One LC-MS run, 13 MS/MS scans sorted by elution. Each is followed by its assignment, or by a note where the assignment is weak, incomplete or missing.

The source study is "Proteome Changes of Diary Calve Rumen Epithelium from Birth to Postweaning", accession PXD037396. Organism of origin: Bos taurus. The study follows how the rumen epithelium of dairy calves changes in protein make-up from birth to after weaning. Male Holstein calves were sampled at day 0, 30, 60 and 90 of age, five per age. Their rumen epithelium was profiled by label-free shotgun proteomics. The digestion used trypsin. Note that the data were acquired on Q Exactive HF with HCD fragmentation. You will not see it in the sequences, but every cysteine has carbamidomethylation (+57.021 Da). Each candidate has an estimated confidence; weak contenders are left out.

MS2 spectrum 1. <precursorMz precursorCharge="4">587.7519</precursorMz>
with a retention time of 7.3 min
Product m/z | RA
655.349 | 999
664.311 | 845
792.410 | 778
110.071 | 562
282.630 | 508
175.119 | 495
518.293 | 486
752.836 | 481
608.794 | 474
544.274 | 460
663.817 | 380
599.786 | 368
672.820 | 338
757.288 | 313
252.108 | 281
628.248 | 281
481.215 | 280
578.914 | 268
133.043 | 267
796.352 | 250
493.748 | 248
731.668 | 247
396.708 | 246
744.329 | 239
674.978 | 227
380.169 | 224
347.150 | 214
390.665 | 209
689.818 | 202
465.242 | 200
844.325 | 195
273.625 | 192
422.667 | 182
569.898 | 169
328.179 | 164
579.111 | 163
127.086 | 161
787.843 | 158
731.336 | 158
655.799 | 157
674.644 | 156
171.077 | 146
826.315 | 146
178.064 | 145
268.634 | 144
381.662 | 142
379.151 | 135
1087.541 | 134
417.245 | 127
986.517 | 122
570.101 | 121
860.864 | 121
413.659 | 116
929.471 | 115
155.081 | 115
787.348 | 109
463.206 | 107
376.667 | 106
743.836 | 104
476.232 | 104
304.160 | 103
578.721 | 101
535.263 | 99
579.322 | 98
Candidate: GGHQTM[Oxidation]ESCQETGHHHTLER (prob. 0.99)
Mass error: -1.4 ppm
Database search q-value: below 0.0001
Source protein: Desmocollin 2 (DSC2, A0A3Q1M6K2)
Peak annotations: 655.349 y5, 664.311 y11-NH3²⁺, 792.410 y6, 110.071 imm(H), 175.119 y1, 518.293 y4, 752.836 y12²⁺, 608.794 y10²⁺, 544.274 y9²⁺, 663.817 y11-H2O²⁺, 599.786 y10-H2O²⁺, 672.820 y11²⁺, 757.288 b7, 252.108 b3, 628.248 b6, 481.215 b5, 133.043 imm(C(cam)), 796.352 y13²⁺, 493.748 y8²⁺, 396.708 y6²⁺, 744.329 y12-NH3²⁺, 380.169 b4, 465.242 y7²⁺, 844.325 b8, 422.667 b8²⁺, 328.179 y5²⁺, 787.843 y13-NH3²⁺, 826.315 b8-H2O, 379.151 b7²⁺, 1087.541 y9, 417.245 y3, 860.864 y14²⁺, 413.659 b8-H2O²⁺, 929.471 y7, 787.348 y13-H2O²⁺, 463.206 b5-H2O, 743.836 y12-H2O²⁺, 304.160 y2, 535.263 y9-H2O²⁺

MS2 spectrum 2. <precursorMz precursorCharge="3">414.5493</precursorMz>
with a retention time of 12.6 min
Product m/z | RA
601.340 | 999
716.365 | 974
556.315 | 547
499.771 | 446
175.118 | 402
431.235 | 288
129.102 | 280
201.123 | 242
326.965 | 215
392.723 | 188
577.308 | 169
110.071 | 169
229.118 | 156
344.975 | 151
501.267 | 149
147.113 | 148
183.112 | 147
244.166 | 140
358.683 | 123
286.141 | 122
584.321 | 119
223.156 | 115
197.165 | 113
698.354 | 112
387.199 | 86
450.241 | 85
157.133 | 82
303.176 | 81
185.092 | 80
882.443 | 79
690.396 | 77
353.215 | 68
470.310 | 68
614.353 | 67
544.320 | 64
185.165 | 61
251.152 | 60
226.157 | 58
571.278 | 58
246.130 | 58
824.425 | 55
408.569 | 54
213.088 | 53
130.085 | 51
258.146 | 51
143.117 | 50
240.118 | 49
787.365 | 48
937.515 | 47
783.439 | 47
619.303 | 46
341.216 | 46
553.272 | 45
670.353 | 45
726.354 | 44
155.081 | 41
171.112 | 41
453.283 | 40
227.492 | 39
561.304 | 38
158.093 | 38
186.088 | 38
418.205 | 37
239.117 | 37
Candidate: IANCIVHSAEK (prob. 0.90)
Mass error: +2.1 ppm
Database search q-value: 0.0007
Source protein: Protein phosphatase 6 regulatory subunit 3 (PPP6R3, A0A3Q1MMR9)
Peak annotations: 129.102 y1-H2O, 110.071 imm(H), 147.113 y1, 286.141 y5²⁺, 157.133 a2, 571.278 y5, 130.085 y1-NH3, 258.146 y2-H2O, 783.439 y7, 553.272 y5-H2O, 670.353 y6

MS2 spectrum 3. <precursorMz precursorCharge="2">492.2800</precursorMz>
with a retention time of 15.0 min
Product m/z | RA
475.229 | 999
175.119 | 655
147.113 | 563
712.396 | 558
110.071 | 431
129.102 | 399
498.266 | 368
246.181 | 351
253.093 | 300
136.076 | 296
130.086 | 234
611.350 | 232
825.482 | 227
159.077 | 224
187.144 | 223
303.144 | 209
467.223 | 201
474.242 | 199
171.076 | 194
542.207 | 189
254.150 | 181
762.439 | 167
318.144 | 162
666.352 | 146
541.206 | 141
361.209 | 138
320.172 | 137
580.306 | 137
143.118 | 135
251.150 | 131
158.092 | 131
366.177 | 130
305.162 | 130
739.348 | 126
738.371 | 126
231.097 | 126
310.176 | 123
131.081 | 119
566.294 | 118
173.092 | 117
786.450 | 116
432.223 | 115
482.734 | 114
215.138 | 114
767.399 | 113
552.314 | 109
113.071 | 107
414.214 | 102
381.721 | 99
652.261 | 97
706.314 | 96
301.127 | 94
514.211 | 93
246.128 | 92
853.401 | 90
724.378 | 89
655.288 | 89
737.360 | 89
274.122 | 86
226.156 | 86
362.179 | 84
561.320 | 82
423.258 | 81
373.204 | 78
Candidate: GTLTIHDVK (prob. 0.99)
Mass error: +0.7 ppm
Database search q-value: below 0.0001
Source protein: Basement membrane-specific heparan sulfate proteoglycan core protein (HSPG2, A0AAA9TDR0)
Peak annotations: 147.113 y1, 712.396 y6, 110.071 imm(H), 129.102 y1-H2O, 498.266 y4, 246.181 y2, 130.086 y1-NH3, 611.350 y5, 825.482 y7, 159.077 b2, 467.223 internal-TIHD, 254.150 b3-H2O, 361.209 y3, 366.177 internal-IHD, 738.371 b7, 131.081 a2, 373.204 b4

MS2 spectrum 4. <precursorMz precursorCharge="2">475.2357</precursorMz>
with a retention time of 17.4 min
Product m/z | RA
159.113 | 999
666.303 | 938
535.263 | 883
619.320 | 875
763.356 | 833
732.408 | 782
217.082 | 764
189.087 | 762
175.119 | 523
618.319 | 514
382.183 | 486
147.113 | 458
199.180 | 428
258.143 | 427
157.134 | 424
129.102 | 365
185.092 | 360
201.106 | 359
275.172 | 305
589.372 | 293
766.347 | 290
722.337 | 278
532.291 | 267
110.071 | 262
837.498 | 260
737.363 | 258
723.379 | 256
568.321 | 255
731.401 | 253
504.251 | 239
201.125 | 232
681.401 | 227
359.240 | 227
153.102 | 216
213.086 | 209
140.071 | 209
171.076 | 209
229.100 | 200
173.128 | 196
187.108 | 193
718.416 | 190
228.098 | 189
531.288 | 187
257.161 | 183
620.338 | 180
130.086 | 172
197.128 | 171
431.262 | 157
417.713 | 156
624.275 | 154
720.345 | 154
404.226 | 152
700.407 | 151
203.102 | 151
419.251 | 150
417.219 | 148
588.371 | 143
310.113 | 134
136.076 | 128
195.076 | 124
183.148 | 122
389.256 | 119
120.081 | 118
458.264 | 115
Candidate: SVPMMTQR (prob. 0.99)
Mass error: +5.0 ppm
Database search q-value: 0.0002
Peak annotations: 159.113 a2, 666.303 y5, 535.263 y4, 763.356 y6, 175.119 y1, 382.183 y6²⁺, 187.108 b2, 404.226 y3
Probably mixed in: LGVLHVGQK (2+), giving 147.113 y1, 275.172 y2, 431.262 y4, 568.321 y5, 681.401 y6, 837.498 y8

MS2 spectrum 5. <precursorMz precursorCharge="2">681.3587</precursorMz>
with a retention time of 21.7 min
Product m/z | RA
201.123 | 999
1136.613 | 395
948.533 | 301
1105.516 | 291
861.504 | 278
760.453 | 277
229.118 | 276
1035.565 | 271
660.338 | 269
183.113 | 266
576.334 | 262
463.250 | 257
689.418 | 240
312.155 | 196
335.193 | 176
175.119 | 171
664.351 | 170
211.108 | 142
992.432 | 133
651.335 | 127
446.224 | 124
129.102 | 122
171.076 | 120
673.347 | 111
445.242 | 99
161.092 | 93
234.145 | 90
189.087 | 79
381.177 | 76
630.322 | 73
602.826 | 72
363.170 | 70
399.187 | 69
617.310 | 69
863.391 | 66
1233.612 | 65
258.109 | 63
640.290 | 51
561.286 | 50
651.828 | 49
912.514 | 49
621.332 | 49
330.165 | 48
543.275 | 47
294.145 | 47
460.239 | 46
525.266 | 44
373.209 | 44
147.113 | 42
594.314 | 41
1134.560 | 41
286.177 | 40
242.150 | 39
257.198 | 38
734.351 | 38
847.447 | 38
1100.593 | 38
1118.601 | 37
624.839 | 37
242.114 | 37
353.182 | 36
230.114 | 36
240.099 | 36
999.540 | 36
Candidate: KKLEEELEGMR (prob. 0.90)
Mass error: +0.6 ppm
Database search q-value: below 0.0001
Source protein: Desmoplakin (DSP, E1BKT9)
Peak annotations: 1105.516 y9, 175.119 y1, 992.432 y8, 617.310 y10²⁺, 863.391 y7, 1233.612 y10, 257.198 b2, 734.351 y6, 999.540 b8

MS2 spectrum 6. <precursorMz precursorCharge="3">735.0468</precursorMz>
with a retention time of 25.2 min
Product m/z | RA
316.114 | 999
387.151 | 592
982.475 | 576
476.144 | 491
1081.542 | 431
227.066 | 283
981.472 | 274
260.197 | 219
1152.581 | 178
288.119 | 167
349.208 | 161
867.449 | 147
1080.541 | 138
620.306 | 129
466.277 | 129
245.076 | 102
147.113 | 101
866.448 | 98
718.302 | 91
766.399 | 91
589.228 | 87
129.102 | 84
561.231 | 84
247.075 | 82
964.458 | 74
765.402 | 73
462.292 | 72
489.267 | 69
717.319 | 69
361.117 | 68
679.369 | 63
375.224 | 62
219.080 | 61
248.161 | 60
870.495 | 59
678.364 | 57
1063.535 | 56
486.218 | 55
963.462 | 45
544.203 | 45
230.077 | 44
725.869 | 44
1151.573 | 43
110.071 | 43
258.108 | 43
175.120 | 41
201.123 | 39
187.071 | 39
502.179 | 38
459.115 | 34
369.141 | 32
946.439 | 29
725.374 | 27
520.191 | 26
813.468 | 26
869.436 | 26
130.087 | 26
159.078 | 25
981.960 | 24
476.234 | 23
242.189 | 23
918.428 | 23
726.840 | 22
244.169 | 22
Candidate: KLASQGDSMSSQLGPIHPPPR (prob. 0.90)
Mass error: -1.3 ppm
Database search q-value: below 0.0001
Source protein: Far upstream element-binding protein 2 (KHSRP, A0A3Q1NE05)
Peak annotations: 981.472 y19²⁺, 466.277 y4, 870.495 y8, 110.071 imm(H), 175.120 y1, 813.468 y7, 869.436 b17²⁺, 242.189 b2, 918.428 b9

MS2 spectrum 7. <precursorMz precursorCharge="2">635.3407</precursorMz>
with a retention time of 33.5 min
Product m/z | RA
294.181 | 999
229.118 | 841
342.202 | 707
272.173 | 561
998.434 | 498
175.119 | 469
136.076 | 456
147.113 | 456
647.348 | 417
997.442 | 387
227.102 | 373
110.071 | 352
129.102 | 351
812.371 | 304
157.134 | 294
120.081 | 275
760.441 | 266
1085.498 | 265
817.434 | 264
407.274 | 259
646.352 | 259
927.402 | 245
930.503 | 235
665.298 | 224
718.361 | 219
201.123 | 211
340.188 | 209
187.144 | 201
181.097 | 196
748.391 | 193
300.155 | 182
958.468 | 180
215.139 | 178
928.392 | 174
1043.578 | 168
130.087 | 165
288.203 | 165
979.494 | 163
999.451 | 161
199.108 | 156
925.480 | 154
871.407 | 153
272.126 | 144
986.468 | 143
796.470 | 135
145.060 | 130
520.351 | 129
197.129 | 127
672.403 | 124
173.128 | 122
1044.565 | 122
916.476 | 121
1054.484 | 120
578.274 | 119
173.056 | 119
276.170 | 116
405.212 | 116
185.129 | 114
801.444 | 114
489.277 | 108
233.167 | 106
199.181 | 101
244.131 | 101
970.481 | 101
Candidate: EPLEETVLSPR (prob. 0.95)
Mass error: +4.4 ppm
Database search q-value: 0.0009
Source protein: DNA-directed RNA polymerase I subunit RPA34 (POLR1G, F6QVL1)
Peak annotations: 272.173 y2, 175.119 y1, 227.102 b2, 930.503 y8, 340.188 b3, 1043.578 y9, 199.108 a2, 672.403 y6, 801.444 y7

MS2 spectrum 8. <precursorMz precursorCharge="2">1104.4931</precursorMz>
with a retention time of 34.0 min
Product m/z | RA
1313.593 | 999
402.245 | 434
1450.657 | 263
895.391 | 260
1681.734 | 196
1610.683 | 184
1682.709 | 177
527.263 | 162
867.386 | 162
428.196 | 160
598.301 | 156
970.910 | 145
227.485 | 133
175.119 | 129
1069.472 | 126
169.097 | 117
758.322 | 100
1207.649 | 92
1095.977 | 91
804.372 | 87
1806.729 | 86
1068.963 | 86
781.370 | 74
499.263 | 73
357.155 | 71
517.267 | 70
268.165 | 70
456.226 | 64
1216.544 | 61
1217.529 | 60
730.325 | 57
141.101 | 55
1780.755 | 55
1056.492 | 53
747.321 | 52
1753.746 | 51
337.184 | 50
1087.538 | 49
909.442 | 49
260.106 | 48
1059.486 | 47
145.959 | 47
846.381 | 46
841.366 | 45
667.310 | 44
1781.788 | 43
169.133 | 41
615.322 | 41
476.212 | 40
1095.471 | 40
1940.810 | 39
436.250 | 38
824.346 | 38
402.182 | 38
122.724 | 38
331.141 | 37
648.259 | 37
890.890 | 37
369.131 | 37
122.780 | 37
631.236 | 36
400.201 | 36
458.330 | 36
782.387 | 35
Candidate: APVCVACHPCFQTYDGGLR (prob. 0.99)
Mass error: +0.3 ppm
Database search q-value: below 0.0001
Source protein: Laminin subunit beta 3 (LAMB3, F1MMK1)
Peak annotations: 1313.593 y11, 402.245 y4, 1450.657 y12, 895.391 b8, 1681.734 y14, 1610.683 y13, 527.263 b5, 428.196 b4, 598.301 b6, 970.910 y16²⁺, 175.119 y1, 1069.472 y18²⁺ iso1, 169.097 b2, 758.322 b7, 1095.977 p-NH3²⁺, 1806.729 b15, 1068.963 y18²⁺, 781.370 y7, 499.263 y5-H2O, 517.267 y5, 268.165 b3, 456.226 internal-PVCV, 1216.544 y10, 141.101 a2, 1780.755 y15, 1056.492 y9, 909.442 y8, 260.106 internal-VC, 841.366 y14²⁺, 1095.471 p-H2O²⁺, 1940.810 y16, 331.141 internal-CVA, 890.890 y15²⁺, 369.131 internal-ACH, 400.201 a4

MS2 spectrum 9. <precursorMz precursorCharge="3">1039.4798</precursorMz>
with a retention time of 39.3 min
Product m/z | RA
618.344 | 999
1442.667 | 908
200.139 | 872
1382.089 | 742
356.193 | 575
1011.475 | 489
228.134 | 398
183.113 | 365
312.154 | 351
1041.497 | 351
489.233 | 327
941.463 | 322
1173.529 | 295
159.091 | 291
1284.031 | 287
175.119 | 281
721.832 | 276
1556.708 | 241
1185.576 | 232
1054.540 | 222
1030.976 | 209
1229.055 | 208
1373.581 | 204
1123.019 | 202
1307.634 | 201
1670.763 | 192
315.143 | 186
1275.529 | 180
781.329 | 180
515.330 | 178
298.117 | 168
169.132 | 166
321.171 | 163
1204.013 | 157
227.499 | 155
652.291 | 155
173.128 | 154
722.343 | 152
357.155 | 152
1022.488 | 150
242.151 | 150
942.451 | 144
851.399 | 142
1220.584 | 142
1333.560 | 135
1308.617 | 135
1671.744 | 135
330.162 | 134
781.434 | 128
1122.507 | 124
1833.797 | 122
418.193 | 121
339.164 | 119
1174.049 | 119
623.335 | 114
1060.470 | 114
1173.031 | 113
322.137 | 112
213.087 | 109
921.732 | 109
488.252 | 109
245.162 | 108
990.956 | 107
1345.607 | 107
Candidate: VTEWQQTYTYDSGIHSGANTCVPSLSSK (prob. 0.90)
Mass error: -0.6 ppm
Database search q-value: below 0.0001
Source protein: Junction plakoglobin (JUP, Q8SPJ1)
Peak annotations: 618.344 y6, 183.113 b2-H2O, 312.154 b3-H2O, 1173.529 y22²⁺ iso1, 159.091 imm(W), 1307.634 y13, 321.171 y3, 173.128 a2, 357.155 internal-CVP, 851.399 y17²⁺, 1220.584 y12, 1333.560 b24-NH3²⁺, 330.162 b3, 1122.507 y21²⁺, 1173.031 y22²⁺
Probably mixed in: NLQPVCGDDGQTYNNPCMLCHENLIR (3+), giving 175.119 y1, 228.134 b2, 356.193 b3, 1054.540 y8, 1185.576 y9, 1345.607 y10, 1442.667 y11, 1556.708 y12, 1833.797 y14

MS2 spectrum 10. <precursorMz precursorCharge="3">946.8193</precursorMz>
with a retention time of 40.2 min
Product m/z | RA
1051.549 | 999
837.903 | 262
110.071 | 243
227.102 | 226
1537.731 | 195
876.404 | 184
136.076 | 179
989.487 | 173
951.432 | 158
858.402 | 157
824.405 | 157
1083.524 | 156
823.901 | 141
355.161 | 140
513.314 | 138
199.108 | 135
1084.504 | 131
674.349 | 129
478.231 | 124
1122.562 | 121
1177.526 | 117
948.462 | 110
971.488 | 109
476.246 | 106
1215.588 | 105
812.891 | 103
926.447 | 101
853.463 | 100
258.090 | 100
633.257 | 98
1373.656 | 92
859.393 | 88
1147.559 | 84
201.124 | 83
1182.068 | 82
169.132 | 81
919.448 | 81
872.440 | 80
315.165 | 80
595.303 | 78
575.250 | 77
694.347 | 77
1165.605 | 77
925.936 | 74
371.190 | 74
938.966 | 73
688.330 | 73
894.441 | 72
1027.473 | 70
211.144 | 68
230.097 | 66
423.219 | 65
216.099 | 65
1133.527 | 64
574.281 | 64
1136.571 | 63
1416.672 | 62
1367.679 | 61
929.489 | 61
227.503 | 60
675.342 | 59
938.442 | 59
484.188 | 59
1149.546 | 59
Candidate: [Gln->pyro-Glu]-QLPTATPDKTEVTGDHIPTPQDLPQR (prob. 0.90)
Mass error: +5.8 ppm
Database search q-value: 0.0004
Source protein: cAMP-regulated phosphoprotein 19 (ARPP19, Q28055)
Peak annotations: 1051.549 y9, 837.903 b16²⁺, 110.071 imm(H), 1537.731 b15, 513.314 y4, 674.349 b7-H2O, 1122.562 y20²⁺, 476.246 b5-H2O, 853.463 y7, 1147.559 b11-H2O, 595.303 b6, 371.190 internal-PTAT, 894.441 b17²⁺, 423.219 b4, 574.281 b11-H2O²⁺, 675.342 b7-NH3

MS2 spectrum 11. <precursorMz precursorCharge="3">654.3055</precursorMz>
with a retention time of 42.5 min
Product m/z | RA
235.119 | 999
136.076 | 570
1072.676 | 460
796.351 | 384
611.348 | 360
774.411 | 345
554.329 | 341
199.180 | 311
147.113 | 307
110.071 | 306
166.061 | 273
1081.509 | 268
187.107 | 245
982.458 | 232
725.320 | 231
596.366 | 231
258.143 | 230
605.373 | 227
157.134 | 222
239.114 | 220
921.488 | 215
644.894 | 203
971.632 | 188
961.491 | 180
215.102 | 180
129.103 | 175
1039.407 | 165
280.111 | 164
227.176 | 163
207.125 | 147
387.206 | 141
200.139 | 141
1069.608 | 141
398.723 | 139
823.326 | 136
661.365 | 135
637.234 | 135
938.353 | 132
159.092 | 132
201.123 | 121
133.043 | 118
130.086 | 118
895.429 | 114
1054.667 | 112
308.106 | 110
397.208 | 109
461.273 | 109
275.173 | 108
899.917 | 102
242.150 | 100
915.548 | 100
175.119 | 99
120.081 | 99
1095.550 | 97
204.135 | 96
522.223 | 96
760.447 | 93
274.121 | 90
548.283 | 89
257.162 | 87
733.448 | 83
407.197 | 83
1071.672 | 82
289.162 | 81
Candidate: LGAQWGSCCSHLGTSLAR (prob. 0.50) / YPIEHGIITNWDDMEK (prob. 0.20)
More than one peptide fits the precursor and some of the fragments.
Peak annotations (first sequence): 796.351 y14²⁺, 110.071 imm(H), 159.092 imm(W), 133.043 imm(C(cam)), 242.150 b3, 175.119 y1
Probably mixed in: ILCFYGPPGVGK (2+), giving 147.113 y1, 204.135 y2, 227.176 b2, 387.206 b3, 554.329 y6, 611.348 y7, 774.411 y8, 921.488 y9, 1081.509 y10

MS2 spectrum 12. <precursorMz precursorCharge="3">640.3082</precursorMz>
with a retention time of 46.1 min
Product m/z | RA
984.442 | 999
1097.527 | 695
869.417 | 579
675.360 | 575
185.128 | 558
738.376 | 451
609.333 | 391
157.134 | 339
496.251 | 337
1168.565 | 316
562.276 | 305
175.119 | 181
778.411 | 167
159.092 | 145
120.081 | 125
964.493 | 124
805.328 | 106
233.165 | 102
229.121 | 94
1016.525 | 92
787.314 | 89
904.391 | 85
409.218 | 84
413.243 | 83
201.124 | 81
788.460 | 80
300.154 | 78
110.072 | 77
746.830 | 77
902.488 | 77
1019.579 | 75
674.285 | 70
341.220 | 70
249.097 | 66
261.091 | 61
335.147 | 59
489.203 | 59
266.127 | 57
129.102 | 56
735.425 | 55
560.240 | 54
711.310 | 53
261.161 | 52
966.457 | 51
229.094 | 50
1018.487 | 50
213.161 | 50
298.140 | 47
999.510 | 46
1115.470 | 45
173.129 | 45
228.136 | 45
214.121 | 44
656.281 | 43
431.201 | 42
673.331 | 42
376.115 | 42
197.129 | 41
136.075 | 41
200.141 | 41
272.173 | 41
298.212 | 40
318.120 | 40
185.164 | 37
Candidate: [Gln->pyro-Glu]-QHFSSSM[Oxidation]VNNIINLCR (prob. 0.90)
Mass error: +10.5 ppm
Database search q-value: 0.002
Source protein: Plakophilin-1 (PKP1, Q28161)
Peak annotations: 675.360 y5, 562.276 y4, 175.119 y1, 120.081 imm(F), 1016.525 y8, 110.072 imm(H), 902.488 y7, 249.097 b2, 335.147 y2, 999.510 y8-NH3, 431.201 y3-NH3, 318.120 y2-NH3

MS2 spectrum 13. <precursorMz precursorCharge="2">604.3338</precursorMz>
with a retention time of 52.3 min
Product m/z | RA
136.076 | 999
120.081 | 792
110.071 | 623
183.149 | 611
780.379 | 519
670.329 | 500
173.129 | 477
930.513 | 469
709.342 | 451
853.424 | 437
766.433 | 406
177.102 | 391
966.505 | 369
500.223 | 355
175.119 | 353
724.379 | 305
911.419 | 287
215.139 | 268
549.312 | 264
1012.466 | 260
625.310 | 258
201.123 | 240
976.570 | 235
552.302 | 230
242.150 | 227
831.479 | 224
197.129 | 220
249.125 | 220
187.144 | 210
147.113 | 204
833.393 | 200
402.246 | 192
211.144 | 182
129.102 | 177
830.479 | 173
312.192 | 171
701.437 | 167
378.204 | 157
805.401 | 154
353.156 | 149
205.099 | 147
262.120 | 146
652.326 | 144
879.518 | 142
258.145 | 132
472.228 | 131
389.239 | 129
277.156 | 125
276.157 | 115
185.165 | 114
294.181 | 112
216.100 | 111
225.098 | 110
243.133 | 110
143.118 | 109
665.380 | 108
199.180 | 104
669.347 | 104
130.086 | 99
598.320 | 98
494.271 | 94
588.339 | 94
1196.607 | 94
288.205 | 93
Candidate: AAVLEVMTAFR (prob. 0.90)
Mass error: +8.2 ppm
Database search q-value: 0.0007
Source protein: Delta-aminolevulinic acid dehydratase (ALAD, Q58DK5)
Peak annotations: 120.081 imm(F), 853.424 y7, 966.505 y8, 175.119 y1, 724.379 y6, 625.310 y5, 242.150 b3, 494.271 y4